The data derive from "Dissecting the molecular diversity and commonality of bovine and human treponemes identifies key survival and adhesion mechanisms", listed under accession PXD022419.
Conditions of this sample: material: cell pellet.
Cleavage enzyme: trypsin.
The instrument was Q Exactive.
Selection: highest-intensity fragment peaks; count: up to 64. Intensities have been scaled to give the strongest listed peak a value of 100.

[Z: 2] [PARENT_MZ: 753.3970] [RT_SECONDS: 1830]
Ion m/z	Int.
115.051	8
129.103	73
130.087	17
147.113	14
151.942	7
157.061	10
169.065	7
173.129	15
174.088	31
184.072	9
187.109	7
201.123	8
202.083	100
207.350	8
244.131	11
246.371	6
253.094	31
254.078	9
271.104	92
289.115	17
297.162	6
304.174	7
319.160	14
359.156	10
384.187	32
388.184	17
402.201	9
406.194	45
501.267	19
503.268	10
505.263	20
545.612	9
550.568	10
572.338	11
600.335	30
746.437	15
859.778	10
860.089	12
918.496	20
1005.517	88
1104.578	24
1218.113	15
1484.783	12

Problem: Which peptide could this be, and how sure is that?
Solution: NSSLVSGDKIVSGDK [confident]

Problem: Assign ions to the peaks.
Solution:
m/z 129.103: y1-H2O
m/z 130.087: y1-NH3
m/z 147.113: y1
m/z 173.129: int SL-CO
m/z 174.088: a2
m/z 184.072: b2-H2O
m/z 187.109: int VS
m/z 201.123: int SL
m/z 202.083: b2
m/z 244.131: y2-H2O
m/z 271.104: b3-H2O
m/z 289.115: b3
m/z 319.160: y3
m/z 359.156: int VSGD
m/z 384.187: b4-H2O
m/z 388.184: y4-H2O
m/z 402.201: b4
m/z 406.194: y4
m/z 501.267: b5
m/z 503.268: y10 2+
m/z 505.263: y5
m/z 600.335: y6-H2O
m/z 746.437: y7
m/z 918.496: y9
m/z 1005.517: y10
m/z 1104.578: y11

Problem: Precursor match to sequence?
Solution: Against the calculated m/z of 753.3939, the error is +4.1 ppm.

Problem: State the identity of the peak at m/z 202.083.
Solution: What appears at m/z 202.083 is b2, namely the first 2 residues (NS), charge 1+.